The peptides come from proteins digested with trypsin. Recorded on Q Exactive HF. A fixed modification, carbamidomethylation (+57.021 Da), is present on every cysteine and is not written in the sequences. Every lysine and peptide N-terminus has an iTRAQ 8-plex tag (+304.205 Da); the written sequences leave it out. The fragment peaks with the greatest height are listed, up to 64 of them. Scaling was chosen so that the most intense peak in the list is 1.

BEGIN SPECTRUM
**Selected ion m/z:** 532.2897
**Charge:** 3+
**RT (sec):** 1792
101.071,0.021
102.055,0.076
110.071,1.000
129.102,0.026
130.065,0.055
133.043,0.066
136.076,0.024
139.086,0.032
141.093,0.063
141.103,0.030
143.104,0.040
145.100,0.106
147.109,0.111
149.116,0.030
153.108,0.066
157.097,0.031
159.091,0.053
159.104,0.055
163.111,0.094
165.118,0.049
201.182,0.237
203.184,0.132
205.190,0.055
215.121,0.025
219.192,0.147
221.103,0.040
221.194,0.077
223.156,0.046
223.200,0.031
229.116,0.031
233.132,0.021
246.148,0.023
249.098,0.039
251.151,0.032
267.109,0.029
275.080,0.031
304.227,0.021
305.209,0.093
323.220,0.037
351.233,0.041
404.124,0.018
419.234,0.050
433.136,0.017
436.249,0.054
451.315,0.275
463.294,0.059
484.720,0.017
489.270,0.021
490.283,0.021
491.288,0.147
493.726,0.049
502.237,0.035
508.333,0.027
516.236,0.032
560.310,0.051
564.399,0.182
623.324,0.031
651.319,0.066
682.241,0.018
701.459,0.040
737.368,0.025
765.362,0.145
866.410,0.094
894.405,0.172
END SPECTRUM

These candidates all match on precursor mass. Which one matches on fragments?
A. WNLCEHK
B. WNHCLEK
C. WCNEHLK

C
b and y ions matched in the spectrum: 2 for A, 2 for B and 9 for C.

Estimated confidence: near certain
Ion assignments: 110.071 = immonium H, 451.315 = y1, 564.399 = y2, 894.405 = b4, 491.288 = b1, 765.362 = b3, 866.410 = a4, 305.209 = tag ion, 102.055 = immonium E, 133.043 = immonium C(cam), 651.319 = b2, 463.294 = a1, 159.091 = immonium W, 223.156 = internal HL-CO, 351.233 = y3++, 701.459 = y3, 249.098 = internal EH-H2O, 251.151 = internal HL, 516.236 = b5++, 623.324 = a2, 275.080 = internal CN, 267.109 = internal EH, 737.368 = a3, 404.124 = internal CNE